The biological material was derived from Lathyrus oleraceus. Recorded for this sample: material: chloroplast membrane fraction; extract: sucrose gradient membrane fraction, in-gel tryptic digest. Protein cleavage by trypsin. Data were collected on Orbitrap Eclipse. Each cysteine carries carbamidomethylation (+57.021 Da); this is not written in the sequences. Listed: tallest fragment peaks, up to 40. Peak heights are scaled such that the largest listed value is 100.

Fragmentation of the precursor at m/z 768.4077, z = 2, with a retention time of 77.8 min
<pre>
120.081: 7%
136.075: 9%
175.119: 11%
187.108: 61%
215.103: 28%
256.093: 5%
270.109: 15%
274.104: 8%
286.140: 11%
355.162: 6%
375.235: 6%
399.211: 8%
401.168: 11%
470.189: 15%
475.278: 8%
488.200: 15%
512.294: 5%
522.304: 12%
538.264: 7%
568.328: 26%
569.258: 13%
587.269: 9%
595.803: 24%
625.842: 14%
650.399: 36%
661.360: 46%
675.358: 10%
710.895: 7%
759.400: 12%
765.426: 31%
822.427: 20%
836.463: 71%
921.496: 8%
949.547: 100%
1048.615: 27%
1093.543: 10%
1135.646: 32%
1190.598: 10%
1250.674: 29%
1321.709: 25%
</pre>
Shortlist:
1. DVADSVLADKFSLR, probability 99%
PTMs: none
Elemental formula: C67H110N18O23
Precursor error: +1.1 ppm
Matched intensity: 84%
Bonds covered: 12 of 13
Taxon: Pisum sativum
Stretches of unproven order: S12-L13
Explained peaks:
120.081: immonium F
175.119: y1
187.108: a2
215.103: b2
256.093: ADS-18 internal
274.104: ADS internal
286.140: b3
375.235: y3
401.168: b4
470.189: b5-18
475.278: y8(2+)
488.200: b5
522.304: y4
568.328: y10(2+)
569.258: b6-18
587.269: b6
625.842: y11(2+)
650.399: y5
661.360: y12(2+)
710.895: y13(2+)
759.400: precursor-18(2+)
765.426: y6
836.463: y7
949.547: y8
1048.615: y9
1135.646: y10
1250.674: y11
1321.709: y12